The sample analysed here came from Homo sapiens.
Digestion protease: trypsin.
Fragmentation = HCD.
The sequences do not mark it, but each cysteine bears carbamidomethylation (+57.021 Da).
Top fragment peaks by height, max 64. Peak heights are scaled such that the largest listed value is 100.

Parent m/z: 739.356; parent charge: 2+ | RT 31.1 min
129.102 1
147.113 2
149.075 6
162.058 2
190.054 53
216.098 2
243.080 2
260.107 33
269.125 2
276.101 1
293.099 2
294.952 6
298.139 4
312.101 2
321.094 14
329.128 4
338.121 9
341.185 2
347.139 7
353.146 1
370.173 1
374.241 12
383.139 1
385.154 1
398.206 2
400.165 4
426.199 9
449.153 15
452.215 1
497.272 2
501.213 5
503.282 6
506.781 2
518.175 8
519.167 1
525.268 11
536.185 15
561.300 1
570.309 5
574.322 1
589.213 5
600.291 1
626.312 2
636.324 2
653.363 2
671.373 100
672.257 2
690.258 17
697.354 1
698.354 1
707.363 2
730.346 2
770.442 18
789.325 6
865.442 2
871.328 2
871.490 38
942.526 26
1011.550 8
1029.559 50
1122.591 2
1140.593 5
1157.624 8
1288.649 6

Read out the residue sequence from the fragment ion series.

Charge 2+ and m/z 739.356 put the neutral mass of the precursor at 1476.697 Da.

For the y series, read from the C-terminus and start from water plus a proton (19.018):
y1 147.113: +128.095 = K
y ion 374.241: +227.128 = a gap consistent with A + R, or L/I + N, or Q + V
y ion 503.282: +129.041 = E
y ion 574.322: +71.040 = A
y ion 671.373: +97.051 = P
y ion 770.442: +99.069 = V
y ion 871.490: +101.048 = T
y ion 942.526: +71.036 = A
y ion 1029.559: +87.033 = S
y ion 1157.624: +128.065 = Q
y ion 1288.649: +131.025 = M
Gap between the last y ion and the whole peptide (MH+): 189.06 = M(+15.99) with the terminal +42.01

b series from the N-terminal end, starting value H+ (1.007):
b1 190.054: +189.047 = M(+15.99) with the terminal +42.01
b2 321.094: +131.040 = M
b3 449.153: +128.059 = Q
b4 536.185: +87.032 = S

These steps get as far as [Acetyl]-M[Oxidation]MQSATVPAE(227.128 Da)K, leaving the gaps open.

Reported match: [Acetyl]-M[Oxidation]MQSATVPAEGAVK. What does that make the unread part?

227.128: GAV, 227.127 by calculation
Peptide mass: 1476.695 Da (calculated).

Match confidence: 98%
Interpreted peaks: y1+ at 147.113, y4+ at 374.241, y5+ at 503.282, y6+ at 574.322, y7+ at 671.373, y8+ at 770.442, y9+ at 871.490, y10+ at 942.526, y11+ at 1029.559, y12+ at 1157.624, y13+ at 1288.649, b1+ at 190.054, b2+ at 321.094, b3+ at 449.153, b4+ at 536.185, y1-H2O+ at 129.102, y7-H2O+ at 653.363, y11-H2O+ at 1011.550, y12-NH3+ at 1140.593, y12-H2O++ at 570.309, y13-NH3++ at 636.324, b3-CH4SO+ at 385.154, b4-H2O+ at 518.175, b5-H2O+ at 589.213, b6-H2O+ at 690.258, b7-H2O+ at 789.325, a1+ at 162.058, a2+ at 293.099, prec-H2O++ at 730.346, int(QS) at 216.098, int(MQ) at 260.107, int(PAE) at 298.139, int(MQS-H2O) at 329.128, int(MQS) at 347.139, int(PAEGA) at 426.199, int(PAEGAV) at 525.268